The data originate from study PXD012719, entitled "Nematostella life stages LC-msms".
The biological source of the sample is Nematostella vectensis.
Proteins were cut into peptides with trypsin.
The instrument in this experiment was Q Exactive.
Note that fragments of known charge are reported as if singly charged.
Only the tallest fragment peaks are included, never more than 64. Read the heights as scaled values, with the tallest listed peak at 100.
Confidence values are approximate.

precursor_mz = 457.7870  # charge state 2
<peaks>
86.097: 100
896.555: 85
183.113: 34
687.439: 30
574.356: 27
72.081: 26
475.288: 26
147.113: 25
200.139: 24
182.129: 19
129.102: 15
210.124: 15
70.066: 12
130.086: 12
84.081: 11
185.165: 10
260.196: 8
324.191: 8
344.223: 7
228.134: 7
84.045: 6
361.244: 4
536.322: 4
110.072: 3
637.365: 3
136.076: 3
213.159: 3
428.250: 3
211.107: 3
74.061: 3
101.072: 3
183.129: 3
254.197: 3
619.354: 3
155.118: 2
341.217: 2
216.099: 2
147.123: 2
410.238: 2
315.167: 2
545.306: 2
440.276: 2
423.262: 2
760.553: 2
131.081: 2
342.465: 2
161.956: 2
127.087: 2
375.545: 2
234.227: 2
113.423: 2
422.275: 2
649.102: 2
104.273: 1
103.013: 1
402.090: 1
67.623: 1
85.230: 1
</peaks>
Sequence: (carb)-IALSNLLK, likely, 80%
Labelled peaks:
<peaks>
86.097: 100 <immonium L/I>
896.555: 85 <unassigned>
183.113: 34 <unassigned>
687.439: 30 <y6+>
574.356: 27 <y5+>
72.081: 26 <unassigned>
475.288: 26 <unassigned>
147.113: 25 <y1+>
200.139: 24 <a2+>
182.129: 19 <unassigned>
129.102: 15 <a1+>
210.124: 15 <b2-H2O+>
70.066: 12 <unassigned>
130.086: 12 <y1-NH3+>
84.081: 11 <immonium K-NH3>
185.165: 10 <unassigned>
260.196: 8 <y2+>
324.191: 8 <unassigned>
344.223: 7 <y6++>
228.134: 7 <b2+>
84.045: 6 <unassigned>
361.244: 4 <unassigned>
536.322: 4 <unassigned>
110.072: 3 <unassigned>
637.365: 3 <b6-H2O+>
136.076: 3 <unassigned>
213.159: 3 <unassigned>
428.250: 3 <b4+>
211.107: 3 <unassigned>
74.061: 3 <unassigned>
101.072: 3 <unassigned>
183.129: 3 <unassigned>
254.197: 3 <unassigned>
619.354: 3 <unassigned>
155.118: 2 <unassigned>
341.217: 2 <b3+>
216.099: 2 <unassigned>
147.123: 2 <unassigned>
410.238: 2 <b4-H2O+>
315.167: 2 <int. LSN>
545.306: 2 <unassigned>
440.276: 2 <unassigned>
423.262: 2 <unassigned>
760.553: 2 <unassigned>
131.081: 2 <unassigned>
342.465: 2 <unassigned>
161.956: 2 <unassigned>
127.087: 2 <unassigned>
375.545: 2 <unassigned>
234.227: 2 <unassigned>
113.423: 2 <unassigned>
422.275: 2 <unassigned>
649.102: 2 <unassigned>
104.273: 1 <unassigned>
103.013: 1 <unassigned>
402.090: 1 <unassigned>
67.623: 1 <unassigned>
85.230: 1 <unassigned>
</peaks>